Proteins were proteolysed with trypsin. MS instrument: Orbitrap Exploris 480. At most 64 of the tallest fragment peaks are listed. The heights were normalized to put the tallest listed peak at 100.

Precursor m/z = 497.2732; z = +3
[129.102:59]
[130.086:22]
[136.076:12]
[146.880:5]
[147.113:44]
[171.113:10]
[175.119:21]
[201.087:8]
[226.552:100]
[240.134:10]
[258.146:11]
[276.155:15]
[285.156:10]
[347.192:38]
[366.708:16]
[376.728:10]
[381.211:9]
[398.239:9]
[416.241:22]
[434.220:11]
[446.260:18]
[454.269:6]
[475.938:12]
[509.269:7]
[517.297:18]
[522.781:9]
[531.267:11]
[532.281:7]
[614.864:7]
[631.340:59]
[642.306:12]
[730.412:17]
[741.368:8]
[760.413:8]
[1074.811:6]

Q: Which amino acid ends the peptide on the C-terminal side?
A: Lysine, symbol K.

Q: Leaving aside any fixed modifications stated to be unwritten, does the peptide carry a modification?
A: Yes, as follows: oxidation on M1.

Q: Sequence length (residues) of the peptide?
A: It has 13 residues.

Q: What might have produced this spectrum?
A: M(ox)NKKELVNAVAEK (confidence 99%)

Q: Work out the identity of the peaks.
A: 129.102 y1-H2O, 130.086 y1-NH3, 147.113 y1, 171.113 int. AV, 201.087 int. AE, 258.146 y2-H2O, 276.155 y2, 285.156 int. VNA, 347.192 y3, 398.239 int. LVNA, 446.260 y4, 475.938 p-CH4SO^3, 517.297 y5, 522.781 b9^2, 614.864 y11^2, 631.340 y6, 730.412 y7